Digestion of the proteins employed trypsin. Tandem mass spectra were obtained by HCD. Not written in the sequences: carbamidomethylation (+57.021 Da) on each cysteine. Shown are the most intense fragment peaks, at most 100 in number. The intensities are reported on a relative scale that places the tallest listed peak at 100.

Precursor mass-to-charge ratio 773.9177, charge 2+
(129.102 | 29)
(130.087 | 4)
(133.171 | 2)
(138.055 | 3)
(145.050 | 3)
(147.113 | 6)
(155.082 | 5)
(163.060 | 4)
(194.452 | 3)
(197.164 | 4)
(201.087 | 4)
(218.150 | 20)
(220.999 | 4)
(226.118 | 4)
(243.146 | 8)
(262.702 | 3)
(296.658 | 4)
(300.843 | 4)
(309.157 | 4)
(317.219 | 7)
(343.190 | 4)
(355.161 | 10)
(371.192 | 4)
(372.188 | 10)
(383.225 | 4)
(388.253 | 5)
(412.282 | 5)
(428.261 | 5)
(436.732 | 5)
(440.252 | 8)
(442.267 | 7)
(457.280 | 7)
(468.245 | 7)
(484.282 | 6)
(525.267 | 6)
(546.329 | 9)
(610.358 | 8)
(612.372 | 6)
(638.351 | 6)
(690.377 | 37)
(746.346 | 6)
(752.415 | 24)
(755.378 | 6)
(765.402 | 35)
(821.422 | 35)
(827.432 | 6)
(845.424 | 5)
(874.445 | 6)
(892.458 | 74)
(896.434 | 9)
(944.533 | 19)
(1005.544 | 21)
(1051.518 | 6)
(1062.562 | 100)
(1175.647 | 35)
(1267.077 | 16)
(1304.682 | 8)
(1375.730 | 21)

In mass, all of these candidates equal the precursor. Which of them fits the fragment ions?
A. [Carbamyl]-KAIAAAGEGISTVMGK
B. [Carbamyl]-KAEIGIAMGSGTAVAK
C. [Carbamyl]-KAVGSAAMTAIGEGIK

[Carbamyl]-KAEIGIAMGSGTAVAK, labeled B. Series b and y, matched ions: 5 for A, 15 for B and 5 for C.

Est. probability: 99%
Peak annotations:
129.102 y1-H2O
130.087 y1-NH3
147.113 y1
201.087 int. AE
218.150 y2
226.118 b2-NH3
243.146 b2
317.219 y3
355.161 b3-NH3
371.192 int. AEIG
372.188 b3
388.253 y4
468.245 b4-NH3
525.267 b5-NH3
546.329 y6
638.351 b6-NH3
690.377 y8
765.402 prec-NH3 2+
821.422 y9
874.445 y10-H2O
892.458 y10
1005.544 y11
1062.562 y12
1175.647 y13
1304.682 y14
1375.730 y15